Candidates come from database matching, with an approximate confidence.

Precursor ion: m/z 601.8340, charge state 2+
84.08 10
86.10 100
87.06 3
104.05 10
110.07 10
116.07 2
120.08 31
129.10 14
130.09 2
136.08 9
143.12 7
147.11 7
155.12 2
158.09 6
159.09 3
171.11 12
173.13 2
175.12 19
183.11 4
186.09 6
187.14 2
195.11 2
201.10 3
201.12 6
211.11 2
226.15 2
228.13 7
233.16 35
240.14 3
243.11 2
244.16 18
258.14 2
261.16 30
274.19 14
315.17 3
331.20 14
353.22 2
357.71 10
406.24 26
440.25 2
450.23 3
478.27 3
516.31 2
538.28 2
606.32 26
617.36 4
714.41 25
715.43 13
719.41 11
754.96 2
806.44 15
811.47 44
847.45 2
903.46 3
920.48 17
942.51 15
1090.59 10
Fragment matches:
175.12 y1
274.19 y2
516.31 y4
617.36 y5
714.41 y6
357.71 y6(2+)
811.47 y7
406.24 y7(2+)
942.51 y8
261.16 b2
158.09 y1-17
233.16 a2
195.11 int PP
538.28 int PPTIE
86.10 imm. L/I
104.05 imm. M
120.08 imm. F
Proposed peptides:
  IFMPPTIEVR	very high, 99%
Molecular formula: C56H91N13O14S
Calculated mass: 1201.6529 Da
Precursor error: +0.4 ppm
Intensity explained: 59%
Backbone bonds with an ion: 7 of 9
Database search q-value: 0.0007
Source protein: protein-tyrosine-phosphatase (DPMN_144860, A0A9D4IWY6)

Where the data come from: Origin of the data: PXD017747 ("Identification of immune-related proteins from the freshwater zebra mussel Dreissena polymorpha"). Sampled organism(s): Dreissena polymorpha. The peptides result from digestion with trypsin. The instrument in this experiment was Q Exactive HF.